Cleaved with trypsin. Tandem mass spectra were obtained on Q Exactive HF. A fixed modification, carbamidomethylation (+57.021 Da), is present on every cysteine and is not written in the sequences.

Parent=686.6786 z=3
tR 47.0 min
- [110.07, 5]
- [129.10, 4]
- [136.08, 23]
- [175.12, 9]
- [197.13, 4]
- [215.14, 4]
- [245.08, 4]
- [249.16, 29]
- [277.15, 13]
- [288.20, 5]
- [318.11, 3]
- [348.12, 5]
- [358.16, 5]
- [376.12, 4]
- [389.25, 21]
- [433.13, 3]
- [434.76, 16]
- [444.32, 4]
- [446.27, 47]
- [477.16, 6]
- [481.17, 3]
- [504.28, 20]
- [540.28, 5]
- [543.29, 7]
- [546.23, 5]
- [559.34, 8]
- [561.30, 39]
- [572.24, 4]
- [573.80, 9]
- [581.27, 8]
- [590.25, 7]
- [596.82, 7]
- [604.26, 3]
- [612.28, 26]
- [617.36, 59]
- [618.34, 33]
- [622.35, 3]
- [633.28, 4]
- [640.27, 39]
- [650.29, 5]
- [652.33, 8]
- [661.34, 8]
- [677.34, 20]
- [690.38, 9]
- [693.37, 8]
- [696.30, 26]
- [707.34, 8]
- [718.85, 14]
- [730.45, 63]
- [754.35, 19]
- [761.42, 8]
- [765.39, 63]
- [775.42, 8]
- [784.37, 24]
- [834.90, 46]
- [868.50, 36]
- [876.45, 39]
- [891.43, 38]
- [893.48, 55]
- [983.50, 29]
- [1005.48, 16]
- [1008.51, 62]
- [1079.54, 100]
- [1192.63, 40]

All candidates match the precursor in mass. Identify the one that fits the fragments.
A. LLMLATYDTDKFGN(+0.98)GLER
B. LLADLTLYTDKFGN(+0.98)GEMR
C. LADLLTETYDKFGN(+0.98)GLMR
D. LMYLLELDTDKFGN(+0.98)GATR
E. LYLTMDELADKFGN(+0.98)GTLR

LYLTMDELADKFGN(+0.98)GTLR (E). Number of matched b and y ions: 1 for A, 1 for B, 1 for C, 1 for D and 18 for E.

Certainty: 0.98
Peak assignments:
136.08 → Imm-Y
175.12 → y1
197.13 → internal-LT-18
215.14 → internal-LT
245.08 → internal-DE
249.16 → a2
277.15 → b2
288.20 → y2
348.12 → internal-TMD
358.16 → internal-DEL
376.12 → internal-MDE
389.25 → y3
446.27 → y4
477.16 → internal-TMDE
540.28 → y10^2+
543.29 → y5-18
561.30 → y5
596.82 → y11^2+
652.33 → y12-18^2+
661.34 → y12^2+
718.85 → y13^2+
765.39 → y7
784.37 → y14^2+
834.90 → y15^2+
876.45 → y8-17
891.43 → y16^2+
893.48 → y8
1008.51 → y9
1079.54 → y10
1192.63 → y11